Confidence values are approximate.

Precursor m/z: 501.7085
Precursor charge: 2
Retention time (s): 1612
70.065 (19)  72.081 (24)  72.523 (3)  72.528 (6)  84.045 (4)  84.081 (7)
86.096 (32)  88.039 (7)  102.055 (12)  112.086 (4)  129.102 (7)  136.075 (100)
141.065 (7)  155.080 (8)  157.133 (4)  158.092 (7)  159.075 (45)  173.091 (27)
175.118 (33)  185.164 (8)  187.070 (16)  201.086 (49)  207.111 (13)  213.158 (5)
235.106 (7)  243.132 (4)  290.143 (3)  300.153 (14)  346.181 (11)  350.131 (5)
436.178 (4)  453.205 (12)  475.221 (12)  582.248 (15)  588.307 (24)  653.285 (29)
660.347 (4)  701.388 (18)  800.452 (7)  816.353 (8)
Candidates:
#1 DAYAEYDR (confidence 99%)
Modifications: none
Chemical formula: C43H59N11O17
Theoretical neutral mass: 1001.4090 Da
Error: -6.6 ppm
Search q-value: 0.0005
From protein: TFIIS N-terminal domain-containing protein (NITMOv2_1136, A0A0K2GAD6)
Stretches of unproven order: D1-A2
Annotation: imm. E-H2O 84.05, a1+ 88.04, imm. E 102.06, imm. R-NH3 112.09, imm. Y 136.08, y1-NH3+ 158.09, a2+ 159.08, y1+ 175.12, b2+ 187.07, internal AY-CO 207.11, internal AY 235.11, y2+ 290.14, b3+ 350.13, y3-NH3+ 436.18, y3+ 453.21, y4+ 582.25, y5+ 653.29, y6+ 816.35
Apparently also in the isolation window: AEVLLENGR, 2+, precursor 500.77. Ions: b2+ 201.09, b3+ 300.15, y3+ 346.18, y4+ 475.22, y5+ 588.31, y6+ 701.39, y7+ 800.45

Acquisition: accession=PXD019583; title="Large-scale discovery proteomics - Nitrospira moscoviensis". The sample under study is from Nitrospira moscoviensis. The sample: run type: fraction series; strain: M-1; genome: NZ_CP011801.1; material: cells; medium: NOB mineral salts medium with nitrite; setting: membrane bioreactor, steady state; extract: soluble protein fraction, high pH reversed-phase fractionated; fraction: high pH fraction 1. Protein cleavage by trypsin. Instrument = Q Exactive.